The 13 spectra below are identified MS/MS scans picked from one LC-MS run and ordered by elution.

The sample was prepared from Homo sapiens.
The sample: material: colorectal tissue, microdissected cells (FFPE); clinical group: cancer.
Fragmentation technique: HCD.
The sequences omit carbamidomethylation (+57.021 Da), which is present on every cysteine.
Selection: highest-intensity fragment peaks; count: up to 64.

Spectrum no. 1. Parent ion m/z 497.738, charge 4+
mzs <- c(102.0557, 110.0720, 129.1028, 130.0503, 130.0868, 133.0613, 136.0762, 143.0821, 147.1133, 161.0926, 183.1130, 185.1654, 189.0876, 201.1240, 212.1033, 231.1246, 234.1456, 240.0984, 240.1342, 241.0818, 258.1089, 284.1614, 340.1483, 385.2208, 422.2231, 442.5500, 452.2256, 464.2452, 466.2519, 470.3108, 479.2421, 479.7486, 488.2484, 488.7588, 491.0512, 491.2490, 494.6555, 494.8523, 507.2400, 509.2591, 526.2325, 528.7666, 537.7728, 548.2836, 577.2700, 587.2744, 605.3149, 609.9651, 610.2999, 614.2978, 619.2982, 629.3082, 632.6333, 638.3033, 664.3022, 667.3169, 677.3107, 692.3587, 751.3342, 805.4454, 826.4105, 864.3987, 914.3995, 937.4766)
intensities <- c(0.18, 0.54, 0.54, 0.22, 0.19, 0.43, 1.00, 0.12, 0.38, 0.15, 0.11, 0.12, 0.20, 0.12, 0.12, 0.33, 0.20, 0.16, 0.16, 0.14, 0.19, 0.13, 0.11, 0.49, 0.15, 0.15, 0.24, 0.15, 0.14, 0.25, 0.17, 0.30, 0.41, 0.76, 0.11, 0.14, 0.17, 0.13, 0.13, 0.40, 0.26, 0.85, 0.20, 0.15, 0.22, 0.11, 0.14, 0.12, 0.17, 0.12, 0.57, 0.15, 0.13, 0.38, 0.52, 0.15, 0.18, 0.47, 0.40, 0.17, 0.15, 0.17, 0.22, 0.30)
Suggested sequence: (ac)-SVRYSSSKHYSSSRSGGGG
Confidence in the match: 0.99
Calculated monoisotopic mass: 1986.9144 Da
Annotation:
a1 102.0557
imm(H) 110.0720
b1 130.0503
y2 133.0613
imm(Y) 136.0762
a2 201.1240
b3 385.2208
y11²⁺ 526.2325
b9-H2O²⁺ 528.7666
b9²⁺ 537.7728
b4 548.2836
y7 577.2700
y17³⁺ 587.2744
b10-H2O²⁺ 610.2999
b10²⁺ 619.2982
b18³⁺ 638.3033
y8 664.3022
y14²⁺ 677.3107
y9 751.3342
y10 914.3995
b8 937.4766

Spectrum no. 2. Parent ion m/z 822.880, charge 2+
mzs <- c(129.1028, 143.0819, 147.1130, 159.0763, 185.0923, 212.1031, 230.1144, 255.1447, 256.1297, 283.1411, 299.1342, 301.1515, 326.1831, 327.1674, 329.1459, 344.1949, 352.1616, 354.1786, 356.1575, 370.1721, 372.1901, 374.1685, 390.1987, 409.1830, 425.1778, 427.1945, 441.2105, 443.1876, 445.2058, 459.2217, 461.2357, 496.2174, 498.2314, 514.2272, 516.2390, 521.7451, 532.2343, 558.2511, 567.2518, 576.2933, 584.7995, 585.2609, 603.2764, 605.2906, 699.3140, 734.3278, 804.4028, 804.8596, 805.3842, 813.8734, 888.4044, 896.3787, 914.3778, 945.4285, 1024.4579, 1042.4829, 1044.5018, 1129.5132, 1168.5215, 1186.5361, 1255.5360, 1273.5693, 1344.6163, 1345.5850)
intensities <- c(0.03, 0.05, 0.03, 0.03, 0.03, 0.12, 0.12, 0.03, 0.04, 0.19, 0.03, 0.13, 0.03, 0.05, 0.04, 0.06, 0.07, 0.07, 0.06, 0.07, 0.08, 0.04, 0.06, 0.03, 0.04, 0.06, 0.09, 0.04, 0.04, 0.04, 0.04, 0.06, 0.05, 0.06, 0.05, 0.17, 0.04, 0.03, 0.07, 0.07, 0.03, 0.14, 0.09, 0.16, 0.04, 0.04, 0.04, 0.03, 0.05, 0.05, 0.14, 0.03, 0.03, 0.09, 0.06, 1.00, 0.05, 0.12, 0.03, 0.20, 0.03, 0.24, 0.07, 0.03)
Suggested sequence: AASAASGSPGPGEGSAGGEK
Confidence in the match: 0.99
Calculated monoisotopic mass: 1643.7387 Da
Annotation:
y1-H2O 129.1028
b2 143.0819
y1 147.1130
int AS 159.0763
int SP 185.0923
b3-H2O 212.1031
b3 230.1144
b4-H2O 283.1411
int GSPG 299.1342
b4 301.1515
int SGSP 329.1459
a5 344.1949
b5-H2O 354.1786
b5 372.1901
y4 390.1987
b6-H2O 441.2105
b6 459.2217
y5 461.2357
b7-H2O 498.2314
b7 516.2390
y12²⁺ 521.7451
b8-H2O 585.2609
b8 603.2764
y7 605.2906
y17-H2O²⁺ 699.3140
y8 734.3278
parent-H2O²⁺ 813.8734
y10 888.4044
y11 945.4285
y12 1042.4829
y13 1129.5132
y14-H2O 1168.5215
y14 1186.5361
y15 1273.5693
y16 1344.6163

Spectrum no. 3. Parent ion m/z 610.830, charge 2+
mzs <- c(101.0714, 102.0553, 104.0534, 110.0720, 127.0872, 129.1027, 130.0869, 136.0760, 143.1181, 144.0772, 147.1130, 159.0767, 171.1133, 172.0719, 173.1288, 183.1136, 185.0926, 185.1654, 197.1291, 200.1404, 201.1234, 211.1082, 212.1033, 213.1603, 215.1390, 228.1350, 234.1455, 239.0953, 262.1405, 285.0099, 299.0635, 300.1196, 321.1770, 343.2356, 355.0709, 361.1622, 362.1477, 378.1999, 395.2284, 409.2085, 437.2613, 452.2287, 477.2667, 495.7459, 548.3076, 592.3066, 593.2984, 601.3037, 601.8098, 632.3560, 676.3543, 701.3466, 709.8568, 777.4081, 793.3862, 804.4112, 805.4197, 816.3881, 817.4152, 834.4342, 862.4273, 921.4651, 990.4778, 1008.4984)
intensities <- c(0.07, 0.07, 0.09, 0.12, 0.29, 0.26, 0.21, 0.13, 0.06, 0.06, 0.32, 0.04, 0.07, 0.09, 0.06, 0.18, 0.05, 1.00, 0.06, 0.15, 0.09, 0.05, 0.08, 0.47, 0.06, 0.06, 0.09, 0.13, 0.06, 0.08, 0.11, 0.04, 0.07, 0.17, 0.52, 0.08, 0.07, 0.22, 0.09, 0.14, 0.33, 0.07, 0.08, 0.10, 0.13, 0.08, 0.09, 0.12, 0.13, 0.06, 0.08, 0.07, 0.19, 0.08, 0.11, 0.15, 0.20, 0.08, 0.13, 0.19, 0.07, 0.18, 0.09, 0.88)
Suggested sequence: VLSSGTQAVSGSK
Confidence in the match: 0.99
Calculated monoisotopic mass: 1219.6408 Da
Annotation:
imm(Q) 101.0714
y1-H2O 129.1027
y1-NH3 130.0869
int AV-CO 143.1181
y1 147.1130
int GT 159.0767
int AV 171.1133
int LS-CO 173.1288
int LS-H2O 183.1136
a2 185.1654
int LS 201.1234
b2 213.1603
y2 234.1455
y4 378.1999
y9-NH3²⁺ 409.2085
y10-H2O²⁺ 452.2287
y5 477.2667
y11-H2O²⁺ 495.7459
y6 548.3076
y8 777.4081
y9-NH3 817.4152
y9 834.4342
y10 921.4651
y11 1008.4984

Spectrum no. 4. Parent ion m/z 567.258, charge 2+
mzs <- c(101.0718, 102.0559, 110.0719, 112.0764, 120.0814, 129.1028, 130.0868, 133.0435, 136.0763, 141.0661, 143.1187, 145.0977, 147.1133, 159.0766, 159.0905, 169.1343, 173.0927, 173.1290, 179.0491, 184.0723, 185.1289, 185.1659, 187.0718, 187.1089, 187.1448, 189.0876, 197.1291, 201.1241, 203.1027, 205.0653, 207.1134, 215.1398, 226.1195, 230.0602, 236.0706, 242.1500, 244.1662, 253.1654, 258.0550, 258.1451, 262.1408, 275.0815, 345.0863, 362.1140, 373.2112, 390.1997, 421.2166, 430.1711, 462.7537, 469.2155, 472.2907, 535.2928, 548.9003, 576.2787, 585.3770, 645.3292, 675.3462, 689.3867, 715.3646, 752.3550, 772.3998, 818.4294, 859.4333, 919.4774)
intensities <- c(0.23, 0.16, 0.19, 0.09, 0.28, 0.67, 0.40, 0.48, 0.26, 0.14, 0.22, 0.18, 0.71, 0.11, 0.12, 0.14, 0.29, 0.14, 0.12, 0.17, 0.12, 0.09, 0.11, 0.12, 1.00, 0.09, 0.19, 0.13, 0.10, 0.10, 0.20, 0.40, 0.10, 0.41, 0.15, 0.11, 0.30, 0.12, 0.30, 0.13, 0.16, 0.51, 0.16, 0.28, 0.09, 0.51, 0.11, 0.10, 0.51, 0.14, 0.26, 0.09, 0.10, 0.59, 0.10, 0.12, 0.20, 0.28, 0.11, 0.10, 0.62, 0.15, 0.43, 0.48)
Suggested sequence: CNSPVWGADK
Confidence in the match: 0.99
Calculated monoisotopic mass: 1132.4971 Da
Annotation:
y1-H2O 129.1028
y1-NH3 130.0868
a1 133.0435
y1 147.1133
imm(W) 159.0905
b2-NH3 258.0550
y2 262.1408
b2 275.0815
b3-NH3 345.0863
b3 362.1140
y4 390.1997
y8-H2O²⁺ 421.2166
int WGAD 430.1711
y5 576.2787
y6 675.3462
y7 772.3998
y8 859.4333

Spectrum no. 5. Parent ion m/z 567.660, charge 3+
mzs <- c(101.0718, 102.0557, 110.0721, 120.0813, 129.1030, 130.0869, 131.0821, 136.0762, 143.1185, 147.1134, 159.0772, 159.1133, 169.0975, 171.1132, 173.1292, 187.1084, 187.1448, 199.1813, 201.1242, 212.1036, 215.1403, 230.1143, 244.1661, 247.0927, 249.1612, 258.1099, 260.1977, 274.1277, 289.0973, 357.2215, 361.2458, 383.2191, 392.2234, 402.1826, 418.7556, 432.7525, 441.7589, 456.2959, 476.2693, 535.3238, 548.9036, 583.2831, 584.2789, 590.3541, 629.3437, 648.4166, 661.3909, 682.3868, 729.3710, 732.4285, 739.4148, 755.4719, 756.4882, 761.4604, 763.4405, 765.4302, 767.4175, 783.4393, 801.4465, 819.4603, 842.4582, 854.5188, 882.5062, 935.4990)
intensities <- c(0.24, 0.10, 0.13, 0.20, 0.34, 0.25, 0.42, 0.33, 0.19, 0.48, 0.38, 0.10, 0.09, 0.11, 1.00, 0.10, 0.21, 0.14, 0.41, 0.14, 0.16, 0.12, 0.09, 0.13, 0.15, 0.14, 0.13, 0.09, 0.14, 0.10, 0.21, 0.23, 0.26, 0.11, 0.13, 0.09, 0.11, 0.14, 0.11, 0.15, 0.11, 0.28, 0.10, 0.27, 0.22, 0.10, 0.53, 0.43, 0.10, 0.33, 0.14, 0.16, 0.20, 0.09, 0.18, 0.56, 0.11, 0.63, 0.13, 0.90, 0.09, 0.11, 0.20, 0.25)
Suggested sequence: SLRVPETVSAATQTIK
Confidence in the match: 0.99
Calculated monoisotopic mass: 1699.9468 Da
Annotation:
imm(Q) 101.0718
imm(E) 102.0557
y1-H2O 129.1030
y1-NH3 130.0869
int SA-CO 131.0821
y1 147.1134
int SA 159.0772
int VS-CO 159.1133
int VS-H2O 169.0975
a2 173.1292
int VS 187.1084
int TI-CO 187.1448
b2 201.1242
int TQ-H2O 212.1036
int TI 215.1403
int TQ 230.1143
y2 260.1977
y3 361.2458
b7-H2O²⁺ 383.2191
b7²⁺ 392.2234
b8-H2O²⁺ 432.7525
b8²⁺ 441.7589
b4 456.2959
b9-H2O²⁺ 476.2693
y5 590.3541
y6 661.3909
b6 682.3868
y7 732.4285
b7-H2O 765.4302
b7 783.4393
y8-H2O 801.4465
y8 819.4603
a8 854.5188
b8 882.5062

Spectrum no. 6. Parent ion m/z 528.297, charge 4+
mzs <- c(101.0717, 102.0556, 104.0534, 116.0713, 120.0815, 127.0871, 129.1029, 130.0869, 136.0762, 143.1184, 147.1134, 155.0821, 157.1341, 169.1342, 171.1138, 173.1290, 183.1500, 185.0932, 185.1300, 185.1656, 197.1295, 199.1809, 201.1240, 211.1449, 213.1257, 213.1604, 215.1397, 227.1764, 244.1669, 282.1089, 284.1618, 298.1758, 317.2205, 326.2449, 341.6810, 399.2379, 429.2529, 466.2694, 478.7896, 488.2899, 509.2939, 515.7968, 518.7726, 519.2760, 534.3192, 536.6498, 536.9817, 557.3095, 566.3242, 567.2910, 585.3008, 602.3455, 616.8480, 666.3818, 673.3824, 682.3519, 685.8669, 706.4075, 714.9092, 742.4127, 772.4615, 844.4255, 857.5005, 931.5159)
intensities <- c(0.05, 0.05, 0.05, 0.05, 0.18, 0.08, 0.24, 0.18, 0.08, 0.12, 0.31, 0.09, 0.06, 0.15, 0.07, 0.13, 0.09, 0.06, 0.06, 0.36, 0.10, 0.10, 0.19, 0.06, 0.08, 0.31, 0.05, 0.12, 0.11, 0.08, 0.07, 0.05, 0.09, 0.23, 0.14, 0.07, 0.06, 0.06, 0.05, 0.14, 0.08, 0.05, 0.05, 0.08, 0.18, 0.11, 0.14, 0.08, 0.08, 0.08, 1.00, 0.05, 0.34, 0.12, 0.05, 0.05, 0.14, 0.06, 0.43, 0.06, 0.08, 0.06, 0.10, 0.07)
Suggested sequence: RLEEGPPVTTVLTREDGLK
Confidence in the match: 0.99
Calculated monoisotopic mass: 2109.1430 Da
Annotation:
imm(E) 102.0556
b2-NH3²⁺ 127.0871
y1-H2O 129.1029
y1-NH3 130.0869
int GL-CO 143.1184
y1 147.1134
int GP 155.0821
int PV-CO 169.1342
int GL 171.1138
int VT-CO 173.1290
int VL-CO 185.1656
int PV 197.1295
int VT 201.1240
int VL 213.1604
int LT 215.1397
int PVT 298.1758
y3 317.2205
b6²⁺ 341.6810
b3 399.2379
y8²⁺ 466.2694
y14³⁺ 509.2939
y9²⁺ 515.7968
a5 557.3095
y10²⁺ 566.3242
b5-H2O 567.2910
b5 585.3008
y11²⁺ 616.8480
y12²⁺ 666.3818
b6 682.3519
y13²⁺ 714.9092
y8 931.5159

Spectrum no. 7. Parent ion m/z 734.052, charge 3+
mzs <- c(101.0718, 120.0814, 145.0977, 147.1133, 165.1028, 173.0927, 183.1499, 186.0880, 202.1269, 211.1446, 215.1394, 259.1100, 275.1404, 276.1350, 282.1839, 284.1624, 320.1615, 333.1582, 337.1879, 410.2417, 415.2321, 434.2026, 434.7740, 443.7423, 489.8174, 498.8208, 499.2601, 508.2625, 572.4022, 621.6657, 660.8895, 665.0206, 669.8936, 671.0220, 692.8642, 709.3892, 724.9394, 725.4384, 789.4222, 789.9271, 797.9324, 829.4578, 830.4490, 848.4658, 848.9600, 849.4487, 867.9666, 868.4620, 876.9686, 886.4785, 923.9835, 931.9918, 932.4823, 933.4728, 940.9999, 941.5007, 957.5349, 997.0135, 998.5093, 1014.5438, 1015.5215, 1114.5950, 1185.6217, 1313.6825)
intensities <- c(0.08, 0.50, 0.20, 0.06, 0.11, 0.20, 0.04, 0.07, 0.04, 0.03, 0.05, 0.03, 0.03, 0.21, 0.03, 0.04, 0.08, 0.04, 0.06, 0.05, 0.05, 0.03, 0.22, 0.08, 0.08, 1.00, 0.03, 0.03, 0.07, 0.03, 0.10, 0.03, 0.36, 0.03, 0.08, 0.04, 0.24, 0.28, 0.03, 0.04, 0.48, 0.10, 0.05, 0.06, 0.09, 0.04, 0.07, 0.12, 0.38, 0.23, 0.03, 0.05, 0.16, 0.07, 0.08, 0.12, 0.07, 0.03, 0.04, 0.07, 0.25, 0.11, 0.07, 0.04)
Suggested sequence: TAFQGTPLAQAVEGPSENVRK
Confidence in the match: 0.99
Calculated monoisotopic mass: 2199.1284 Da
Annotation:
imm(Q) 101.0718
imm(F) 120.0814
a2 145.0977
y1 147.1133
b2 173.0927
int PL-CO 183.1499
int QG 186.0880
int PL 211.1446
int FQ 276.1350
int PLA 282.1839
b3 320.1615
int FQG 333.1582
int PLAQ 410.2417
y7²⁺ 415.2321
int FQGT 434.2026
y8²⁺ 443.7423
y9-H2O²⁺ 499.2601
y9²⁺ 508.2625
y13²⁺ 692.8642
y15-NH3²⁺ 789.4222
y15-NH3²⁺+i 789.9271
y15²⁺ 797.9324
y7 829.4578
y16²⁺ 848.4658
y16²⁺+i 848.9600
y17-H2O²⁺ 867.9666
y8-H2O 868.4620
y17²⁺ 876.9686
y8 886.4785
y18-H2O²⁺ 931.9918
y18-NH3²⁺ 932.4823
y18²⁺ 940.9999
y18²⁺+i 941.5007
b10-NH3 998.5093
y19²⁺ 1014.5438
b10 1015.5215
y10 1114.5950
b12 1185.6217
y12 1313.6825

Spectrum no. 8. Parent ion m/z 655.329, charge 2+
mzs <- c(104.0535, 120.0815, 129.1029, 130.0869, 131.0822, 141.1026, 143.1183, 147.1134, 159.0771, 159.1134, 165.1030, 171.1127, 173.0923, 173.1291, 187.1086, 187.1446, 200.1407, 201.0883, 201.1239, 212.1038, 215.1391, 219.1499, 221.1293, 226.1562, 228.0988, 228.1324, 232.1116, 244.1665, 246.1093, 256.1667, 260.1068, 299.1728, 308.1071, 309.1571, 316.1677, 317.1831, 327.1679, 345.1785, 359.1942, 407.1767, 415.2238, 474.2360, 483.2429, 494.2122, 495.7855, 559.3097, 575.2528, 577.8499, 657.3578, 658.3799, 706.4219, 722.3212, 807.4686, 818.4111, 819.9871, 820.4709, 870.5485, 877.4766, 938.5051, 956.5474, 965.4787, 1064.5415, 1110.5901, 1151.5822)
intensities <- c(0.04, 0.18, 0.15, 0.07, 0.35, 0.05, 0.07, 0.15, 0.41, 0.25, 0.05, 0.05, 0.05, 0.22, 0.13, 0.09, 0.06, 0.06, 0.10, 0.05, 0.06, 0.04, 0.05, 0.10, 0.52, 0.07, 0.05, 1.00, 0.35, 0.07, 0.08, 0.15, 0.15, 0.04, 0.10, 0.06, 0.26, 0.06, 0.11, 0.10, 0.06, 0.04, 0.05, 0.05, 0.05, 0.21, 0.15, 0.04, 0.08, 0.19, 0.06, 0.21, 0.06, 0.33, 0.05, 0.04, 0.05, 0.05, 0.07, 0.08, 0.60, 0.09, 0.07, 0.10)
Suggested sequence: SASVFCVSLDPK
Confidence in the match: 0.99
Calculated monoisotopic mass: 1308.6384 Da
Annotation:
imm(F) 120.0815
y1-H2O 129.1029
y1-NH3 130.0869
a2 131.0822
y1 147.1134
b2 159.0771
int SV-CO 159.1134
int SL-CO 173.1291
int SV 187.1086
int SL 201.1239
y2-H2O 226.1562
b3-H2O 228.0988
int CV-CO 232.1116
y2 244.1665
b3 246.1093
int CV 260.1068
int FC 308.1071
a4 317.1831
b4-H2O 327.1679
b4 345.1785
y3 359.1942
int VFC 407.1767
int VSLD 415.2238
b5-H2O 474.2360
y8²⁺ 483.2429
int SVFC 494.2122
y5 559.3097
y6 658.3799
y7 818.4111
y8 965.4787
y9 1064.5415
y10 1151.5822

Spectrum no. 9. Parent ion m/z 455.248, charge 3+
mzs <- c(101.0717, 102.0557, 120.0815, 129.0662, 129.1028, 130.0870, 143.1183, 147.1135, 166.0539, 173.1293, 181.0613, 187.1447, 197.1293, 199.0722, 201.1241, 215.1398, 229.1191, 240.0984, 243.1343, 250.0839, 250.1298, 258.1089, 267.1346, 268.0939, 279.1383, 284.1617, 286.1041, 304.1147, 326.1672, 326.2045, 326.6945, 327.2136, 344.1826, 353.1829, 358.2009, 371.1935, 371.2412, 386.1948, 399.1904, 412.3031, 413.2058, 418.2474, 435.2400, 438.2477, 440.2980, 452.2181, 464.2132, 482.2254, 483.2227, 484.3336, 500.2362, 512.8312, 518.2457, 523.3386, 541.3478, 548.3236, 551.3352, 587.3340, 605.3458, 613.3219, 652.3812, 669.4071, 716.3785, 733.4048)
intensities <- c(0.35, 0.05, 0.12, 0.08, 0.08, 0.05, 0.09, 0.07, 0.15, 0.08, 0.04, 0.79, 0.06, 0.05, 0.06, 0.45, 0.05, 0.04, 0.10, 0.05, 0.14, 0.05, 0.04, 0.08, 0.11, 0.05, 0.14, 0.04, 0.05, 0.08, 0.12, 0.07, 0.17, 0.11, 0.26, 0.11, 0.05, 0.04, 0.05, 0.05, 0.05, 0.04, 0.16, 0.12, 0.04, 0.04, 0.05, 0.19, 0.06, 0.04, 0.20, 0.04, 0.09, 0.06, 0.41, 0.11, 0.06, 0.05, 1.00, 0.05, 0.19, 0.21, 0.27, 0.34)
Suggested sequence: TLESSIQGLRIM(ox)
Confidence in the match: 0.99
Calculated monoisotopic mass: 1362.7177 Da
Annotation:
imm(Q) 101.0717
imm(E) 102.0557
y1 166.0539
int SI-CO 173.1293
a2 187.1447
b2-H2O 197.1293
int SI 201.1241
b2 215.1398
int LE 243.1343
y2 279.1383
int ESS-H2O 286.1041
int ESS 304.1147
int GLR 327.2136
b3 344.1826
y3-CH4SO 371.2412
b4-H2O 413.2058
y3 435.2400
int GLRI 440.2980
b5-H2O 500.2362
b5 518.2457
y5-CH4SO 541.3478
y4 548.3236
y5 605.3458
b6-H2O 613.3219
y6-CH4SO 669.4071
y6-NH3 716.3785
y6 733.4048

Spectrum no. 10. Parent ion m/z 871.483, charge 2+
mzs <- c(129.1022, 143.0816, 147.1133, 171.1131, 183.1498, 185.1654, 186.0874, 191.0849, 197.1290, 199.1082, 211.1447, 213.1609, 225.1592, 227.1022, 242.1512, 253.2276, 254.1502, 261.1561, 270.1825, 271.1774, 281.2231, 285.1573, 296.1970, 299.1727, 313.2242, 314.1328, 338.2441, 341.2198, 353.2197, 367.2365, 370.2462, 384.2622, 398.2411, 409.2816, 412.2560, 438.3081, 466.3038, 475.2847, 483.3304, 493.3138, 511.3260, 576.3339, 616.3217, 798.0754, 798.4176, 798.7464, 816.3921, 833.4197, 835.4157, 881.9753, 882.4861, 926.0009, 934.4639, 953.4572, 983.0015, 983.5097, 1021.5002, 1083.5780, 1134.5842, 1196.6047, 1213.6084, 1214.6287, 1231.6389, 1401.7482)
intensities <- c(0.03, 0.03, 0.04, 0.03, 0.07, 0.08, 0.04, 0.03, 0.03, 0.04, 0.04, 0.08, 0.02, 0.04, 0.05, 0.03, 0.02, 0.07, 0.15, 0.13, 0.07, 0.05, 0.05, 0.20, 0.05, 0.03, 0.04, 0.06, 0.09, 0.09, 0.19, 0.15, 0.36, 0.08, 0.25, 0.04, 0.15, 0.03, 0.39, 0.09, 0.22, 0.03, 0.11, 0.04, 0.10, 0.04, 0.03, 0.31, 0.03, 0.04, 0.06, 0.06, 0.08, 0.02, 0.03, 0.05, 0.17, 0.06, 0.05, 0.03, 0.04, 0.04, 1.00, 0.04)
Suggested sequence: VLGAGLPISTPCTTINK
Confidence in the match: 0.99
Calculated monoisotopic mass: 1740.9444 Da
Annotation:
y1-H2O 129.1022
y1 147.1133
int LG 171.1131
int LP-CO 183.1498
a2 185.1654
int GAG 186.0874
int TP 199.1082
int LP 211.1447
b2 213.1609
int LGA 242.1512
y2 261.1561
b3 270.1825
int LGAG 299.1727
a4 313.2242
b4 341.2198
a5 370.2462
b5 398.2411
y4 475.2847
a6 483.3304
b6-H2O 493.3138
b6 511.3260
y5 576.3339
y11²⁺ 616.3217
y7-NH3 816.3921
y7 833.4197
y8 934.4639
y9 1021.5002
y10 1134.5842
y11 1231.6389
y13 1401.7482

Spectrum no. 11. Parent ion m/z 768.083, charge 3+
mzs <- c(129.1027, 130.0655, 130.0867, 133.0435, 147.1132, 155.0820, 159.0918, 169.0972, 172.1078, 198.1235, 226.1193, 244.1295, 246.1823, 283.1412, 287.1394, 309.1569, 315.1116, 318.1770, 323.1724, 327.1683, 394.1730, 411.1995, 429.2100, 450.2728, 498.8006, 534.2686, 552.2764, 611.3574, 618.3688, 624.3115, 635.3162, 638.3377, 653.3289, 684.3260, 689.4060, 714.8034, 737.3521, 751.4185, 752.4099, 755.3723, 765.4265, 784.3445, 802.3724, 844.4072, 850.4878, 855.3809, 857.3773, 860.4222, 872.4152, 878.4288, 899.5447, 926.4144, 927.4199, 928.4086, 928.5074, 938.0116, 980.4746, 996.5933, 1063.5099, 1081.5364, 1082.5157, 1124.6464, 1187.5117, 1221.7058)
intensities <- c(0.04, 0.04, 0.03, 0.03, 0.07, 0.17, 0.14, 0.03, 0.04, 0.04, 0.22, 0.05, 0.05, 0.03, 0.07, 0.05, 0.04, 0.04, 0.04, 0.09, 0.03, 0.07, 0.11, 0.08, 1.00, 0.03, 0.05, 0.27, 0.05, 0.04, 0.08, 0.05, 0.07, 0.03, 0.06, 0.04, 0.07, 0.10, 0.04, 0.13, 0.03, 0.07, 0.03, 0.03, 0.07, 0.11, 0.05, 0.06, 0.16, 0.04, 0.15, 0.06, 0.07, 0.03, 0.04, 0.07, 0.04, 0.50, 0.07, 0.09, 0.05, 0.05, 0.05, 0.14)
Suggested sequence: AATGQPGTAPAGTPGAPPLAGMAIVK
Confidence in the match: 0.99
Calculated monoisotopic mass: 2301.2151 Da
Annotation:
y1-H2O 129.1027
y1-NH3 130.0867
y1 147.1132
int PG 155.0820
int AP 169.0972
b3-H2O 226.1193
b3 244.1295
y2 246.1823
b4-H2O 283.1412
int PGAP 323.1724
int PGTA 327.1683
b5-H2O 411.1995
b5 429.2100
y9²⁺ 450.2728
y10²⁺ 498.8006
y13²⁺ 611.3574
y6 618.3688
b8 684.3260
y7 689.4060
b9-H2O 737.3521
b9 755.3723
y17-H2O²⁺ 765.4265
y9 899.5447
y21-H2O²⁺ 928.5074
b12 980.4746
y10 996.5933
b13-H2O 1063.5099
b13 1081.5364
y12 1124.6464
y13 1221.7058

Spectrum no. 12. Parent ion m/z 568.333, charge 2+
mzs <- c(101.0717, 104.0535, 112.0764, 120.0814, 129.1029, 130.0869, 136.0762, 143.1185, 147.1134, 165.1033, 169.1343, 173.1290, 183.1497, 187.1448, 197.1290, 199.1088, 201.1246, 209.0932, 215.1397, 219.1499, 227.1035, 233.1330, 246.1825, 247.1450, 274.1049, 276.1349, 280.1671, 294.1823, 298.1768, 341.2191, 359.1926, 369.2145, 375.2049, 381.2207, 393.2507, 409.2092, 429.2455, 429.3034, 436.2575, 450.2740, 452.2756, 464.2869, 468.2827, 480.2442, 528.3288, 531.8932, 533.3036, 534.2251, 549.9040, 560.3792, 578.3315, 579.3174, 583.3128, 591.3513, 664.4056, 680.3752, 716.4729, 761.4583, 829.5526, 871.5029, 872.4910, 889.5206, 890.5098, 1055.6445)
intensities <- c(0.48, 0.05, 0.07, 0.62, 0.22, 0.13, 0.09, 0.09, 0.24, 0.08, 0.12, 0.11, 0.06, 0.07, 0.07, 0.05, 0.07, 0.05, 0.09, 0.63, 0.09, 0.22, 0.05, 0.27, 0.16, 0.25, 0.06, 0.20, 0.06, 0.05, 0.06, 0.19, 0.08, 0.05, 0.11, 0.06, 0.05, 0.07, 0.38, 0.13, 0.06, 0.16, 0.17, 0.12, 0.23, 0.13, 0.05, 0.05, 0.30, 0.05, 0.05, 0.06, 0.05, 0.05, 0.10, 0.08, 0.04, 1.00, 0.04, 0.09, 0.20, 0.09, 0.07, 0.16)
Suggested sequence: VFQPSLAVFK
Confidence in the match: 0.99
Calculated monoisotopic mass: 1134.6437 Da
Annotation:
imm(Q) 101.0717
imm(F) 120.0814
y1-H2O 129.1029
y1-NH3 130.0869
y1 147.1134
int SL-CO 173.1290
int SL 201.1246
a2 219.1499
b2 247.1450
int FQ 276.1349
int PSL-H2O 280.1671
y2 294.1823
int PSL 298.1768
int PSLA 369.2145
b3 375.2049
y3 393.2507
y8-H2O²⁺ 436.2575
y4 464.2869
int PSLAV 468.2827
y6 664.4056
y7 761.4583
y8-H2O 871.5029
y8-NH3 872.4910
y8 889.5206

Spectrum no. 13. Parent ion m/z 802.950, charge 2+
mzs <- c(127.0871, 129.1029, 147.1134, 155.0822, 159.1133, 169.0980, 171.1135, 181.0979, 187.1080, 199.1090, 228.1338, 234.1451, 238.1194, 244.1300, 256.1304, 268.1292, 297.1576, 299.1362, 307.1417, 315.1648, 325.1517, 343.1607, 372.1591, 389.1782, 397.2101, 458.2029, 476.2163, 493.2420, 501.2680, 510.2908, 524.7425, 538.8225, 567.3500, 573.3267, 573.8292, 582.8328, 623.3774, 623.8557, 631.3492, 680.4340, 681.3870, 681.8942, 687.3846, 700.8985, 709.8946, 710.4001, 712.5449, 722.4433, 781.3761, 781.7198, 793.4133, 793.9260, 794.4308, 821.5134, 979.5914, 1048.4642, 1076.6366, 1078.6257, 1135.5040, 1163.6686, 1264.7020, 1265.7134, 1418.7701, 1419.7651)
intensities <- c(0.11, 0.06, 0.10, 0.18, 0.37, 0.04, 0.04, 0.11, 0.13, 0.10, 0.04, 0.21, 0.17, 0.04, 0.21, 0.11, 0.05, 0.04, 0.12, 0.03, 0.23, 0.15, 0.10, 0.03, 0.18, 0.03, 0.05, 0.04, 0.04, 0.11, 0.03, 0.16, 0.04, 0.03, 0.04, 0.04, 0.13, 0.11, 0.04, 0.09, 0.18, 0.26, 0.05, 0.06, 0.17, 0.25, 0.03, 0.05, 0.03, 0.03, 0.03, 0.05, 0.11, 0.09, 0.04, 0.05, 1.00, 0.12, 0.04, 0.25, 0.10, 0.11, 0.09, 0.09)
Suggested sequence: SVGPTSPSAVVLLYSK
Confidence in the match: 0.99
Calculated monoisotopic mass: 1603.8821 Da
Annotation:
int GP-CO 127.0871
y1-H2O 129.1029
y1 147.1134
int GP 155.0822
a2 159.1133
b2-H2O 169.0980
int AV 171.1135
int PT-H2O 181.0979
b2 187.1080
int PT 199.1090
y2 234.1451
int GPT-H2O 238.1194
b3 244.1300
int GPT 256.1304
int GPTS 343.1607
y3 397.2101
y4 510.2908
y10²⁺ 538.8225
int PSAVVL 567.3500
y11-H2O²⁺ 573.3267
y11-NH3²⁺ 573.8292
y5 623.3774
y12-H2O²⁺ 623.8557
y13²⁺ 681.3870
y13²⁺+i 681.8942
y14-H2O²⁺ 700.8985
y14²⁺ 709.8946
y14²⁺+i 710.4001
y6 722.4433
parent-NH3²⁺ 794.4308
y7 821.5134
y9 979.5914
y10 1076.6366
y11 1163.6686
y12 1264.7020
y12+i 1265.7134